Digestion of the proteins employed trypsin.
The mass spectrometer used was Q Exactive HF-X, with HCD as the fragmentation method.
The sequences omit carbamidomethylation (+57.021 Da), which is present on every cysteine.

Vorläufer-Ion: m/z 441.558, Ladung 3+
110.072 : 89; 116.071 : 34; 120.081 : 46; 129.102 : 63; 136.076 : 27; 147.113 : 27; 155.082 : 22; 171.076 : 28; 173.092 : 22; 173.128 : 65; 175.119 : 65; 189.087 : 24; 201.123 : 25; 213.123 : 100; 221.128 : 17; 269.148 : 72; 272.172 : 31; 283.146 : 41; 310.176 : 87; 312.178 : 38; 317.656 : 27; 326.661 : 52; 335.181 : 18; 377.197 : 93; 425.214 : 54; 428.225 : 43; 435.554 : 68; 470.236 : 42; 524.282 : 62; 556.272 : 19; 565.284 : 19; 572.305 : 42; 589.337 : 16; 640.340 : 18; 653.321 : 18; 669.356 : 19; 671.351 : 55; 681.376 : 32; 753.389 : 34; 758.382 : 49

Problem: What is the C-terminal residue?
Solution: Arginine, R.

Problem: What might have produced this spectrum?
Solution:
* RPSSHSFVSYR - 99%

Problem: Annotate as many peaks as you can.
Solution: y1 at 175.119 | y3 at 425.214 | y4 at 524.282 | y5 at 671.351 | y6 at 758.382 | b4 at 428.225 | b5 at 565.284 | b5++ at 283.146 | b6++ at 326.661 | b6-H2O++ at 317.656 | precursor-H2O+++ at 435.554 | imm H at 110.072 | imm F at 120.081 | imm Y at 136.076

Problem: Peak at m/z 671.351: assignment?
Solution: m/z 671.351 is due to y5, that is, the last 5 residues (FVSYR), charge 1+.

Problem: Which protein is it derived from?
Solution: Uncharacterized membrane protein, predicted efflux pump (A0A0F7SND8), residues 43 to 53.

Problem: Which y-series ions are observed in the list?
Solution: y1, y3, y4, y5 and y6.

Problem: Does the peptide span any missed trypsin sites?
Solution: There are none.